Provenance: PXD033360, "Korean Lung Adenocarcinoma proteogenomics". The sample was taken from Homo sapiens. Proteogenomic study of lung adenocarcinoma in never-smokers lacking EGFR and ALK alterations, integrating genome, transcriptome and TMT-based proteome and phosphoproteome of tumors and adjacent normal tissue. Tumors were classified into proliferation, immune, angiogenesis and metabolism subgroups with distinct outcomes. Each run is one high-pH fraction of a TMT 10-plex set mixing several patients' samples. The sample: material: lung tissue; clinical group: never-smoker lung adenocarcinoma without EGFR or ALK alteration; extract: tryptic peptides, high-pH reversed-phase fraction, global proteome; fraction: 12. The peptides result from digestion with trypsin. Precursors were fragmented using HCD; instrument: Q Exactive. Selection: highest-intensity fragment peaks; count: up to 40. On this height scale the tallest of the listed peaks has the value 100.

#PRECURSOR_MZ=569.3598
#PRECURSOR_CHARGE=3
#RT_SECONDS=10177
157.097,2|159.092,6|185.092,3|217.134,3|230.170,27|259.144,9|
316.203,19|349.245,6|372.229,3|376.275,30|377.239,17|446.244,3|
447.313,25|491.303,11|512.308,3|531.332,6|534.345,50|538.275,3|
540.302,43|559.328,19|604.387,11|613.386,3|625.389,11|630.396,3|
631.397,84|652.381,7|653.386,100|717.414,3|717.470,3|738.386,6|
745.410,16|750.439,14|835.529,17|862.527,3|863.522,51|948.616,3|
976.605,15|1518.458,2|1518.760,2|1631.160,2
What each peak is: 376.275 is y1, 447.313 is y2, 534.345 is y3, 631.397 is y4, 316.203 is y4²⁺, 377.239 is b1, 540.302 is b2, 653.386 is b3, 750.439 is b4, 863.522 is b5, 976.605 is b6, 613.386 is y4-H2O, 349.245 is a1, 512.308 is a2, 625.389 is a3, 835.529 is a5, 948.616 is a6, 157.097 is int PS-CO, 185.092 is int PS, 230.170 is intact tag
What it could be: {"(tmt)-FYLPILVPSAK(tmt)": "very high"}
Modifications: a TMT 6/10/11-plex tag on the N-terminus and a TMT 6/10/11-plex tag on K11; Theoretical neutral mass: 1705.0584 Da; Matched intensity: 81%; Bonds covered: 10 of 10; Organism: Homo sapiens; Order taken from the database: none